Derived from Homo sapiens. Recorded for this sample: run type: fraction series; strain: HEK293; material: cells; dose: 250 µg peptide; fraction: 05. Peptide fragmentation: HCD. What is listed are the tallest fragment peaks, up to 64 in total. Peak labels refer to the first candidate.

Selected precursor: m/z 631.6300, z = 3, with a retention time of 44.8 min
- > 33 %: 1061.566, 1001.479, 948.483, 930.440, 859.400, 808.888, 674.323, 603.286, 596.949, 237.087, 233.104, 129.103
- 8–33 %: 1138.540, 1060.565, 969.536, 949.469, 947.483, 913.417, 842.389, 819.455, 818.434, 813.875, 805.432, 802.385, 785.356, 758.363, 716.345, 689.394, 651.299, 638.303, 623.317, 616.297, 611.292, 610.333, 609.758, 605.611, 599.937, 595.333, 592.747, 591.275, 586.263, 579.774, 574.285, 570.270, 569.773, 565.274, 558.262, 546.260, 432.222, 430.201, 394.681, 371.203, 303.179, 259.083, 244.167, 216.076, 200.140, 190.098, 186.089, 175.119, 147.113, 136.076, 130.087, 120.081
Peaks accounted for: 175.119: y1, 303.179: y3, 432.222: y4, 546.260: y5, 603.286: y6, 674.323: y7, 802.385: y8, 859.400: y9, 430.201: y9^2, 930.440: y10, 1001.479: y11, 1138.540: y12, 569.773: y12^2, 638.303: y13^2, 586.263: y6-NH3, 785.356: y8-NH3, 913.417: y10-NH3, 120.081: imm. F, 570.270: y12^2 13C
Sequences that fit:
  RFGQ[Deamidated]GAHHAAGQAGNEAGR	80%
  RFGQGAHHAAGQAGNEAGR with an M+1 precursor	15%
The 1 Da shift has two readings: isotope or deamidation.
Protein match: Suprabasin (SBSN, Q6UWP8); Residues: 313-331; Protein's organism: Homo sapiens; Precursor neutral mass: 1891.868 Da